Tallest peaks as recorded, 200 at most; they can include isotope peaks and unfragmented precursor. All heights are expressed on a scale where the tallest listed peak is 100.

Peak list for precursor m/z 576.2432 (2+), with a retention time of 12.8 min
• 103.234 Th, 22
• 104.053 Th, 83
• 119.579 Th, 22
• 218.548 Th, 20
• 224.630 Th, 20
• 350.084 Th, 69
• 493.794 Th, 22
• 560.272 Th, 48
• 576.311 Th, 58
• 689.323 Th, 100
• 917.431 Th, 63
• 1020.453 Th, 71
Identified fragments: 560.272 = y5, 689.323 = y6 +E, 917.431 = y8 +DL, 1020.453 = y9 +C, 350.084 = b3 +MCD, 104.053 = imm M
Candidate: MCDLEEAQGR
Certainty: 0.99
Other possibilities: none in contention
Formula: C44H74N14O18S2; Share of listed intensity explained: 73%; Bond coverage: 5 of 9; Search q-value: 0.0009; Protein: Dihydroxyacetone kinase subunit DhaK (CPZ25_014550, A0A4P9CD33); Residues whose order the peaks leave open: E6-R10

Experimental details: Taxon: Eubacterium maltosivorans. Sample conditions: material: cells; medium: basal medium with 2.5 g/L peptone and 2.5 g/L yeast extract; time: late exponential phase. Cleavage enzyme: trypsin. The spectra come from Orbitrap Exploris 480, and fragmentation was by HCD.